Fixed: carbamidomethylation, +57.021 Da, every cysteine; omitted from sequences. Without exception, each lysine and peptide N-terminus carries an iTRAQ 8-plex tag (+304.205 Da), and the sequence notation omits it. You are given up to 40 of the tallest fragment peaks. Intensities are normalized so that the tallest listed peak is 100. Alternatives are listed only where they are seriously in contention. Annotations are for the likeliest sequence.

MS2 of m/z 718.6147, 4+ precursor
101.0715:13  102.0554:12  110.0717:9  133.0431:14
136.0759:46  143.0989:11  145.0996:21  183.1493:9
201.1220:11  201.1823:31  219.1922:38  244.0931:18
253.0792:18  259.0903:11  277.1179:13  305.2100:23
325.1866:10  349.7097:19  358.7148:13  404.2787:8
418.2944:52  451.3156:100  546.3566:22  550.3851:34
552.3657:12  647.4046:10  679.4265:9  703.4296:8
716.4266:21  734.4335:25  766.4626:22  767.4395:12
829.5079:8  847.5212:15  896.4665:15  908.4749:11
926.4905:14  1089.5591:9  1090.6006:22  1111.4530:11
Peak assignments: 451.3156 y1; 550.3851 y2; 679.4265 y3; 766.4626 y4; 926.4905 y5; 1089.5591 y6; 418.2944 b1; 546.3566 b2; 647.4046 b3; 734.4335 b4; 847.5212 b5; 1090.6006 b7; 908.4749 y5-H2O; 716.4266 b4-H2O; 829.5079 b5-H2O; 201.1220 int(SI); 244.0931 int(QD); 259.0903 int(EE); 277.1179 int(FE); 101.0715 immonium Q; 102.0554 immonium E; 133.0431 immonium C(cam); 136.0759 immonium Y; 305.2100 whole tag
Possible sequences:
1. LQTSIQDLSSFEEYCSEVK: 99%
Mods: only the fixed ones
Calculated mass: 2870.4469 Da
Precursor error: -6.0 ppm
Share of listed intensity explained: 69%
Measured neutral mass: 2870.430 Da
Order taken from the database: Q6-D7, L8-E13

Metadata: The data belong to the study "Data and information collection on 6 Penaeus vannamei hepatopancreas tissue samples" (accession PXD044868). Sample organism: Penaeus vannamei. Experimental condition: material: hepatopancreas; treatment: white spot syndrome virus infection; time: 12 h post infection. Digested with trypsin. Tandem mass spectra were obtained on Q Exactive HF.